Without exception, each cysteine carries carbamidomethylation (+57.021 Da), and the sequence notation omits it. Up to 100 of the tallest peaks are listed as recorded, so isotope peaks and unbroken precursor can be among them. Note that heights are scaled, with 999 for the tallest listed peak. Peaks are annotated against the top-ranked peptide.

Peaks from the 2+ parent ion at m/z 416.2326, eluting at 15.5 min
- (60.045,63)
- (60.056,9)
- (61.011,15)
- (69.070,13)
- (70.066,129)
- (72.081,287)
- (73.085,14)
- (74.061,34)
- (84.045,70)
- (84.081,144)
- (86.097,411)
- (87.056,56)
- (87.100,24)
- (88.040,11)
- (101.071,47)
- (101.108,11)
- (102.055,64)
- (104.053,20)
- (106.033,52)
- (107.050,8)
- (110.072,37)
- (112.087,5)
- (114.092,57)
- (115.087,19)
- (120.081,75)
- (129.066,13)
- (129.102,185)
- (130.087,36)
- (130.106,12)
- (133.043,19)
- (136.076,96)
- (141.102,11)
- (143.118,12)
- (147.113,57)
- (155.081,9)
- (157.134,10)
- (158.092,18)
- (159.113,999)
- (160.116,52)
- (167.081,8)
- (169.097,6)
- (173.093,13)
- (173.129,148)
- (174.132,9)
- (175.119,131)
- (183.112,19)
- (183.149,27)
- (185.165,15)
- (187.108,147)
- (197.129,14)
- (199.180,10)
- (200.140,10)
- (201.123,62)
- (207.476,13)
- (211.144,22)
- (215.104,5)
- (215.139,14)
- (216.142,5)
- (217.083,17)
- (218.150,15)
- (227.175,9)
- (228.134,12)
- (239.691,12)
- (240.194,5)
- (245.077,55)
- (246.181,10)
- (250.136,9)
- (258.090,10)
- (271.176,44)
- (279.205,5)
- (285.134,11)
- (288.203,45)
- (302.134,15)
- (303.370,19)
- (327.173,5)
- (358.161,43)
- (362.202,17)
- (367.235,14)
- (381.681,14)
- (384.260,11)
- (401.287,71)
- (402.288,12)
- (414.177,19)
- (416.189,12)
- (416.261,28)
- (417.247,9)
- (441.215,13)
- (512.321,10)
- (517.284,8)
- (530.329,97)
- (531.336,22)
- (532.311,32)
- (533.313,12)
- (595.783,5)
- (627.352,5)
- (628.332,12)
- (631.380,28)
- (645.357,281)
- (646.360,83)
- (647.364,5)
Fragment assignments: 147.113: y1 +K, 530.329: y5, 645.357: y6 +D, 187.108: b2 +SV, 302.134: b3 +D, 628.332: b6 +PKT, 129.102: y1-H2O, 130.087: y1-NH3, 512.321: y5-H2O, 627.352: y6-H2O, 169.097: b2-H2O, 60.045: a1, 159.113: a2, 215.104: internal VD, 70.066: immonium P, 72.081: immonium V, 74.061: immonium T, 84.081: immonium K-NH3, 88.040: immonium D, 101.108: immonium K, 73.085: immonium V isotope, 130.106: y1-H2O isotope, 160.116: a2 isotope, 531.336: y5 isotope, 646.360: y6 isotope, 647.364: y6 2nd isotope
Putative IDs:
  SVDPKTGK | 0.90
Chemical formula: C35H62N10O13; Calculated mass: 830.4498 Da; Mass error: +1.0 ppm; Explained intensity: 54%; Cleavages seen: 4 of 7; Observed mass: 830.451 Da

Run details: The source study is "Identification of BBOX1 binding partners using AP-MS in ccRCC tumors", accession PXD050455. The analysed material came from Homo sapiens. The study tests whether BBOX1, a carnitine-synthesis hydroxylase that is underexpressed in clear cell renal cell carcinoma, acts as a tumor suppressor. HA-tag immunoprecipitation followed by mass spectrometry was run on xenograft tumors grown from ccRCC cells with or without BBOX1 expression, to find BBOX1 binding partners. The sample: material: cell-derived xenograft tumor; extract: HA-agarose immunoprecipitate, tryptic digest. The protease here was trypsin. Acquisition: HCD on Q Exactive HF.